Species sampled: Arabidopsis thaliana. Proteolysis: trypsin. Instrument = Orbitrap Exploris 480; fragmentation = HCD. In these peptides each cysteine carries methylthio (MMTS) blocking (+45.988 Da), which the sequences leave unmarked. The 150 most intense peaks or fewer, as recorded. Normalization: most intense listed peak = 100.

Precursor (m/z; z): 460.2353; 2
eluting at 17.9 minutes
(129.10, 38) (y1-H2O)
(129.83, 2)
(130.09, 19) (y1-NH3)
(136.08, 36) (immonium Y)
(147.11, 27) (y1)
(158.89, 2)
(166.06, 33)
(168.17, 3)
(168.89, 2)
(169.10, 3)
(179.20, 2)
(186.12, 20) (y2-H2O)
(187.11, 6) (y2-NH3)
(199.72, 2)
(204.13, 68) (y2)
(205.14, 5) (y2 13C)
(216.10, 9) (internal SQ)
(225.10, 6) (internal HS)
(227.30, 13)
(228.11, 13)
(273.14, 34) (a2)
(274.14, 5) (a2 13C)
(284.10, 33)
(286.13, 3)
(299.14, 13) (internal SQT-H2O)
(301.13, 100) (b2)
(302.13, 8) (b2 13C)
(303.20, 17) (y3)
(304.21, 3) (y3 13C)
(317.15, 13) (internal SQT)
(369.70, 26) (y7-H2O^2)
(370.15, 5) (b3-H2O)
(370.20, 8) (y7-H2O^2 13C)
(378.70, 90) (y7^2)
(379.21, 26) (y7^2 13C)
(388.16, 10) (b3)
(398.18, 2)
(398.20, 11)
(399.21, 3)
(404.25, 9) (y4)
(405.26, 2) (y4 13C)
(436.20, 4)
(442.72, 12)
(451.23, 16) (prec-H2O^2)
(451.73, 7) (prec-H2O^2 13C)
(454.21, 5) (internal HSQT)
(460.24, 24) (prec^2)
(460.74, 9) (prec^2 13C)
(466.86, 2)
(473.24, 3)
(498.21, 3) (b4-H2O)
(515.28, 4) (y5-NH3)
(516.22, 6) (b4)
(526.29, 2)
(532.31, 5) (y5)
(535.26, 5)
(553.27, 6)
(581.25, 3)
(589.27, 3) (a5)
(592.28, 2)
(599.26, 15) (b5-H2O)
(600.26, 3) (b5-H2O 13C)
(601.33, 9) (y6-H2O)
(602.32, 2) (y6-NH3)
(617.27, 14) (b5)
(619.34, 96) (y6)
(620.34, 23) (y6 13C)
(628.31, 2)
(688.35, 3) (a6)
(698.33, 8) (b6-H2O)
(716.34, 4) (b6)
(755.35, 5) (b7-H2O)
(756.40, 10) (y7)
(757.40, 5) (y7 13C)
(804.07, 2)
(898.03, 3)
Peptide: YHSQTVGK
Confidence: 99%
Elemental formula: C40H62N12O13
Monoisotopic mass: 918.4559 Da
Mass error: +0.1 ppm
Explained intensity: 83%
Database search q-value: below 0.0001
Measured neutral mass: 918.456 Da
Residues whose order the peaks leave open: none